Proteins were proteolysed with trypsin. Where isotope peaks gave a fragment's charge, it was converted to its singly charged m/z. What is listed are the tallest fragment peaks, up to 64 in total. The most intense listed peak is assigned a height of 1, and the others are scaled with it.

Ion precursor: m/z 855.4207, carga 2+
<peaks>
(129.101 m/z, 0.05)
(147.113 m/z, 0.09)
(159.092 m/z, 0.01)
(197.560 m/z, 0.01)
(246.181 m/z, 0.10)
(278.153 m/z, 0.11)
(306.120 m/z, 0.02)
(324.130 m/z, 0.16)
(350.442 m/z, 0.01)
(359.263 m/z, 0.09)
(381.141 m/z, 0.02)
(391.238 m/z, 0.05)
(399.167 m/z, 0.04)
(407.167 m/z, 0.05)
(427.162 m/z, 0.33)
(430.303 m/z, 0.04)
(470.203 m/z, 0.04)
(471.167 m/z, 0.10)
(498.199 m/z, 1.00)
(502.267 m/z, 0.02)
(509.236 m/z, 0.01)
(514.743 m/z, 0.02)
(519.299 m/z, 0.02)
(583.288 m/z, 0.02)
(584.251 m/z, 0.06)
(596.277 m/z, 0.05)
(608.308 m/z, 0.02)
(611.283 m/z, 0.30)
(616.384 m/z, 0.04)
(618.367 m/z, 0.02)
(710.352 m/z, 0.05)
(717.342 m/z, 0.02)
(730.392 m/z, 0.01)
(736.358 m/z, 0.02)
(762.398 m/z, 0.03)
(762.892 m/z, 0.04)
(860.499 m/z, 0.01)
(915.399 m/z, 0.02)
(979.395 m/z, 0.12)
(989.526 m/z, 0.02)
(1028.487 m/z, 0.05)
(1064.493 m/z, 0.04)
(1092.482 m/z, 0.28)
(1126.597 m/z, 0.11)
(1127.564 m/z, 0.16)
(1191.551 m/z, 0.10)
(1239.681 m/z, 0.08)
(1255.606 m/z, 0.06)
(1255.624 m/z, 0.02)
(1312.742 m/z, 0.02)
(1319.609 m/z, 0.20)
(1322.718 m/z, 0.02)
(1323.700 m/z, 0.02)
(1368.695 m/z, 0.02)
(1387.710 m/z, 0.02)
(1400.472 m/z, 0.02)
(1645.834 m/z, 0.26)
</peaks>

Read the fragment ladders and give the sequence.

Converting the precursor at m/z 855.4207 (2+) to neutral mass gives 1708.827 Da.

We read the y series from the C-terminus, starting from water plus a proton (19.018):
y1 147.113: +128.095 = K
y2 278.153: +131.040 = M
y3 391.238: +113.085 = L/I
y4 519.299: +128.061 = Q
y5 618.367: +99.068 = V
y7 860.499: +242.132 = possibly E + L/I, or K + N (order not shown)
y8 989.526: +129.027 = E
y9 1126.597: +137.071 = H
y10 1239.681: +113.084 = L/I
Delta (MH+ - last y): 470.15 = a gap that this step does not resolve

The b-ion series, read from the N-terminus, with a start of 1.007 (one proton):
b? 324.130: +323.123 = possibly H + W (order not shown)
b? 471.167: +147.037 = M(+15.99)
b? 584.251: +113.084 = L/I
b? 979.395: +395.144 = a gap that this step does not resolve
b? 1092.482: +113.087 = L/I
b? 1191.551: +99.069 = V
b? 1319.609: +128.058 = Q
Last b -> MH+ - H2O (whole peptide): 372.21 = a gap that this step does not resolve

Between the cleavages of b 979.395 and y 860.499, by the precursor mass: 129.05 = E

Combined: [323.123]M[Oxidation]LHEELVQLMK. These steps give only the mass of each gap. Read L as L or I.

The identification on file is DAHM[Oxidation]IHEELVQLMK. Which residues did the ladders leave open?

- DAH: calculated 323.123, observed 323.123
Total: 1708.828 Da calculated, 1708.827 Da from the precursor.

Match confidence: high
Assigned peaks:
1092.482 → b9
1319.609 → b11
324.130 → b3
979.395 → b8
1126.597 → y9
278.153 → y2
471.167 → b4
1191.551 → b10
147.113 → y1
1239.681 → y10
584.251 → b5
1255.606 → b11-CH4SO
596.277 → b10++
391.238 → y3
129.101 → y1-H2O
1028.487 → b9-CH4SO
407.167 → b4-CH4SO
1064.493 → a9
762.398 → y12++
519.299 → y4
502.267 → y4-NH3
1322.718 → y11-CH4SO
915.399 → b8-CH4SO
306.120 → b3-H2O
1368.695 → y11-H2O
618.367 → y5
989.526 → y8
730.392 → y12-CH4SO++
860.499 → y7
509.236 → internal IHEE